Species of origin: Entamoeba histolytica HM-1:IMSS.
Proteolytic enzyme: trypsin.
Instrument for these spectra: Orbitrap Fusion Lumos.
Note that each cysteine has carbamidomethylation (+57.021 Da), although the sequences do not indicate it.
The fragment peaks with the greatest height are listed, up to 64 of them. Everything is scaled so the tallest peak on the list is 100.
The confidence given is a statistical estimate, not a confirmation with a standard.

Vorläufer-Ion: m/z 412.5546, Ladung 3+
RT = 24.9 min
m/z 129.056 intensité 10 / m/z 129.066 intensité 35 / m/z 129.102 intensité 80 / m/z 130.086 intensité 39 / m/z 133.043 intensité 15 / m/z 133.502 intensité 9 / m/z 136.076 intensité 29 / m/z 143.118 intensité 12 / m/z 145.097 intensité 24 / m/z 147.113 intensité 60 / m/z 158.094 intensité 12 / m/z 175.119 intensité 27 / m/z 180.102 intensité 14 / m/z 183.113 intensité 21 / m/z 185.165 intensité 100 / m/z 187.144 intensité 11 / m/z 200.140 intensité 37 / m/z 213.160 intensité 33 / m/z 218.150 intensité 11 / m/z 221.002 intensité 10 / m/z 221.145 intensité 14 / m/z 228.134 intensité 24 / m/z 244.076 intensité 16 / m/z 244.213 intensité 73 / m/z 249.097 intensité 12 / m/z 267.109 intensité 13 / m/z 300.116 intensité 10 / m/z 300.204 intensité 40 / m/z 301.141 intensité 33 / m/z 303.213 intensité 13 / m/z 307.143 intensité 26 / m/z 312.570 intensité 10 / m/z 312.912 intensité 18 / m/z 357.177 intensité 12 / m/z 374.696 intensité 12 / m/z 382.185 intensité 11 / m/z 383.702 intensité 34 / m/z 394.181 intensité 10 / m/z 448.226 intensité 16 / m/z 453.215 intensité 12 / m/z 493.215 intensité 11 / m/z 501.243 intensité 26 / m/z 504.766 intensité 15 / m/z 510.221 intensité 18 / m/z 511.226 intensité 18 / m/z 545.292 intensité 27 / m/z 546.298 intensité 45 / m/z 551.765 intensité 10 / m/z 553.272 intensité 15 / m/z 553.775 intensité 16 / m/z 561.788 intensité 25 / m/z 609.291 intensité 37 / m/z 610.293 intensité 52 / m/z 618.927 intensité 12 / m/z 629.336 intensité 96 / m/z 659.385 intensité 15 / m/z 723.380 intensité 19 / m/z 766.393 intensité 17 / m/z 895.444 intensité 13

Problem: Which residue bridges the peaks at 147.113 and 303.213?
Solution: A gap of 156.100 fits arginine (R), residue mass 156.101.

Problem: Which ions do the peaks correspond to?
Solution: 147.11 -> y1, 303.21 -> y2, 629.34 -> y5, 766.39 -> y6, 383.70 -> y6²⁺, 895.44 -> y7, 448.23 -> y7²⁺, 504.77 -> y8²⁺, 561.79 -> y9²⁺, 228.13 -> b2, 129.10 -> y1-H2O, 130.09 -> y1-NH3, 374.70 -> y6-H2O²⁺, 553.27 -> y9-NH3²⁺, 200.14 -> a2, 357.18 -> internal-NIE, 553.78 -> y9-NH3²⁺ iso1

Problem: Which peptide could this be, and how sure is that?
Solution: LNIEHPNDRK
Match probability: 0.99

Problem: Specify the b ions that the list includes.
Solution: b2.

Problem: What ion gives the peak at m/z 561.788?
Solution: m/z 561.788 corresponds to y9²⁺, i.e. the last 9 residues (NIEHPNDRK), charge 2+.